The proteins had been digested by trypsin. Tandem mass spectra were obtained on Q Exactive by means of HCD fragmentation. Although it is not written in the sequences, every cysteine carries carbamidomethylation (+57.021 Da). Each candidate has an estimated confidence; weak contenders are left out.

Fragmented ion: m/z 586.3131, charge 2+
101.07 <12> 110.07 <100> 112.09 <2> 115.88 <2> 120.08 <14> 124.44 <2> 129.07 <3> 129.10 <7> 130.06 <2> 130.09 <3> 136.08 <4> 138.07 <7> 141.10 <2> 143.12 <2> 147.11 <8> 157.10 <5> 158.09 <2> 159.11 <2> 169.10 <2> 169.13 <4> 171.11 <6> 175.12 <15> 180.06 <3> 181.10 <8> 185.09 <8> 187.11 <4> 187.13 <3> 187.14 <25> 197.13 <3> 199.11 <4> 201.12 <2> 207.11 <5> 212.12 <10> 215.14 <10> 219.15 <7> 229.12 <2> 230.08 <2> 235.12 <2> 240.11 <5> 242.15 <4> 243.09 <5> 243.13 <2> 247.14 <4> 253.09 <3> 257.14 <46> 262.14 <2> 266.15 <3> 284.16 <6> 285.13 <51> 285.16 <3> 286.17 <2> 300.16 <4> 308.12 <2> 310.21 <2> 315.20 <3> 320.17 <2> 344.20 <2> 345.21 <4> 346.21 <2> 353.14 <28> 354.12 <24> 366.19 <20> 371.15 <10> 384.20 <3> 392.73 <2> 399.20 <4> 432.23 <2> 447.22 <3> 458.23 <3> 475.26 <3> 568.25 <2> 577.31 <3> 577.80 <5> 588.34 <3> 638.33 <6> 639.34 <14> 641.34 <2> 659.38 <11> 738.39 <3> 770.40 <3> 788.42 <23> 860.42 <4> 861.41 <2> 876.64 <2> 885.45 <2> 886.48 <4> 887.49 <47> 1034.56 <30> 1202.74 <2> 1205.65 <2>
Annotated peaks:
175.12 y1
475.26 y4
588.34 y5
659.38 y6
788.42 y7
887.49 y8
1034.56 y9
285.13 b2
384.20 b3
158.09 y1-NH3
458.23 y4-NH3
366.19 b3-H2O
257.14 a2
577.31 precursor-H2O++
201.12 internal-VE-CO
219.15 internal-FV-CO
229.12 internal-VE
242.15 internal-IQ
247.14 internal-FV
300.16 internal-VEA
447.22 internal-FVEA
101.07 imm Q
110.07 imm H
112.09 imm R-NH3
120.08 imm F
Sequences that fit:
  HFVEAIQTAR - near certain, 99%
PTMs: none
Matched intensity: 57%
Backbone bonds with an ion: 7 of 9
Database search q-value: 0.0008